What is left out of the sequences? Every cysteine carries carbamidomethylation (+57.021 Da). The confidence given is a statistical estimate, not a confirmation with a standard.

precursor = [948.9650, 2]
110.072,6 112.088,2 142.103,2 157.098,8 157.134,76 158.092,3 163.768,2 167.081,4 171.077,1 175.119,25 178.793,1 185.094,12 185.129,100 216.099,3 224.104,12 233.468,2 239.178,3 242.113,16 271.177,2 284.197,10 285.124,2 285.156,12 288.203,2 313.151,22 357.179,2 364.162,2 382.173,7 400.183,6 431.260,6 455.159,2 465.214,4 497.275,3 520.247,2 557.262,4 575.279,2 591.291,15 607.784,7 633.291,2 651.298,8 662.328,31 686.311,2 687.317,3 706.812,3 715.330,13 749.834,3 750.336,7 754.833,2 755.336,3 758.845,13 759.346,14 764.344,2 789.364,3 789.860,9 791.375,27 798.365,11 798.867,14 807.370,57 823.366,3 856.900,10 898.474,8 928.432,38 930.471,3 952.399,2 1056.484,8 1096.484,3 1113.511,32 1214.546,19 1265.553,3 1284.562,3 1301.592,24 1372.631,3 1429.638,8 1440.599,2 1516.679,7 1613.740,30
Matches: {"AIVPSGASTGQHEACE[Methyl]LR": "90%"}
Modified residues: methylation on E16; Monoisotopic mass: 1895.9160 Da; Precursor error: -0.3 ppm; Explained intensity: 88%; From protein: Enolase (emp-7, Q7RV85); Location: 33-50; Species: Neurospora crassa; Precursor neutral mass: 1895.915 Da
Peak labels: 110.07 is imm H, 112.09 is imm R-NH3, 157.10 is int(PS-CO), 157.13 is a2, 158.09 is y1-NH3, 167.08 is int(PS-H2O), 175.12 is y1, 185.09 is int(PS), 185.13 is b2, 216.10 is int(SGA), 224.10 is int(PSG-H2O), 242.11 is int(PSG), 271.18 is y2-NH3, 284.20 is b3, 288.20 is y2, 313.15 is int(PSGA), 400.18 is int(PSGAS), 431.26 is y3, 557.26 is y9++, 591.29 is y4, 607.78 is y10++, 651.30 is y11++, 662.33 is y5, 706.81 is y13-NH3++, 715.33 is y13++, 749.83 is y14-H2O++, 750.34 is y14-NH3++, 758.85 is y14++, 759.35 is y14++ iso1, 791.38 is y6, 798.37 is y15-H2O++, 798.87 is y15-NH3++, 807.37 is y15++, 856.90 is y16++, 928.43 is y7, 1056.48 is y8, 1096.48 is y9-NH3, 1113.51 is y9, 1214.55 is y10, 1284.56 is y11-NH3, 1301.59 is y11, 1372.63 is y12, 1429.64 is y13, 1516.68 is y14, 1613.74 is y15

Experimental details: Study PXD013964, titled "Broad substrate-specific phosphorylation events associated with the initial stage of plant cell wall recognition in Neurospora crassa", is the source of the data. The specimen is from Neurospora crassa. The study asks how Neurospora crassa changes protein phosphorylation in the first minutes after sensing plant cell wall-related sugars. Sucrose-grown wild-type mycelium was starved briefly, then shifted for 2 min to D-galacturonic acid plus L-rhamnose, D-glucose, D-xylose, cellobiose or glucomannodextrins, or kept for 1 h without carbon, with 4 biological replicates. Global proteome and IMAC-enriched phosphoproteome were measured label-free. Sample details: strain: FGSC 2489; genotype: wild type; medium: Vogel's salts, pre-grown on 2% sucrose; treatment: D-galacturonic acid + L-rhamnose; dose: 1 mM each; time: 2 minute. Proteins were proteolysed with trypsin. Analysis was carried out on Q Exactive.